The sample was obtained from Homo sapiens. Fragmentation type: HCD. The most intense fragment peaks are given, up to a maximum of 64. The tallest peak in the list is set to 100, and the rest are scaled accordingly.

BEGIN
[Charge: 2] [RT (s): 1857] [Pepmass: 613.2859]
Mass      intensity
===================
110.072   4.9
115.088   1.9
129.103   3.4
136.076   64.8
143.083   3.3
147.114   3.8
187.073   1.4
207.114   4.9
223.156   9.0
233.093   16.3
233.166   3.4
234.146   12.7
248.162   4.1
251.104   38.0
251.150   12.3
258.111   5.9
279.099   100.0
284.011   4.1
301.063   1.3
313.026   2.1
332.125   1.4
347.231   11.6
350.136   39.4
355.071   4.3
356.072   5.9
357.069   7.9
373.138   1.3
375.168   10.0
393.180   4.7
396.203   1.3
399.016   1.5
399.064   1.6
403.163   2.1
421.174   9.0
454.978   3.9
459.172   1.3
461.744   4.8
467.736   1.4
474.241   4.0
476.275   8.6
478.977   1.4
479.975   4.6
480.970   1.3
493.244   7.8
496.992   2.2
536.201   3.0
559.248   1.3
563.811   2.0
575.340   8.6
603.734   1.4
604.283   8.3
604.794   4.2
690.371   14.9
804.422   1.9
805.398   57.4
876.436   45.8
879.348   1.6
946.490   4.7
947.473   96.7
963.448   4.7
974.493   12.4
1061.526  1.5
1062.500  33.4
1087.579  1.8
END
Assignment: YDAADDVQ[Deamidated]LSK
Confidence: confident
Theoretical neutral mass: 1224.5510 Da
Mass error: +5.1 ppm
Intensity explained: 79%
Bond coverage: 10 of 10
Protein: Basal cell adhesion molecule (BCAM, P50895)
Species: Homo sapiens
Precursor neutral mass: 1224.557 Da
Peak annotations:
- 147.114: y1
- 234.146: y2
- 347.231: y3
- 476.275: y4
- 575.340: y5
- 690.371: y6
- 805.398: y7
- 876.436: y8
- 947.473: y9
- 474.241: y9++
- 1062.500: y10
- 279.099: b2
- 350.136: b3
- 421.174: b4
- 536.201: b5
- 879.348: b8
- 129.103: y1-H2O
- 332.125: b3-H2O
- 403.163: b4-H2O
- 251.104: a2
- 393.180: a4
- 604.283: prec-H2O++
- 115.088: internal-AA-CO
- 143.083: internal-AA
- 187.073: internal-DA
- 258.111: internal-DAA
- 373.138: internal-DAAD
- 459.172: internal-DDVQ[Deamidated]
- 136.076: imm. Y